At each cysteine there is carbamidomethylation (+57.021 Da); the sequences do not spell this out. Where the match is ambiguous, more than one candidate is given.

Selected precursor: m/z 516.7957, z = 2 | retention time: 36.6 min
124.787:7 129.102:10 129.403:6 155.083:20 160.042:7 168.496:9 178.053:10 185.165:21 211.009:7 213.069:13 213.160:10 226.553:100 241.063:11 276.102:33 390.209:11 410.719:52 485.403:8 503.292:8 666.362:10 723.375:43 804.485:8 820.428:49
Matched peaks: 390.209: y3; 503.292: y4; 666.362: y5; 723.375: y6; 820.428: y7; 410.719: y7++; 213.160: b2; 185.165: a2; 155.083: internal-PG
Top candidate: IVPGYIQSR
Est. probability: 0.99
Alternatives: none in contention
Mods: none
Molecular formula: C47H77N13O13
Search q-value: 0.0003
Protein match: ABC transporter substrate-binding protein (CBS1_01965, A0ABX5QQA2)
Protein's organism: Fervidobacterium changbaicum
Precursor neutral mass: 1031.577 Da
Order not shown by the fragments: I1-V2, Q7-R9

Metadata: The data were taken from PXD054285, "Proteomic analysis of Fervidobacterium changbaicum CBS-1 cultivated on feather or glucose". The sample was obtained from Fervidobacterium changbaicum. Sample conditions: strain: CBS-1; genome: CP026721. Digestion: trypsin. Mass spectrometer used: Orbitrap Exploris 480.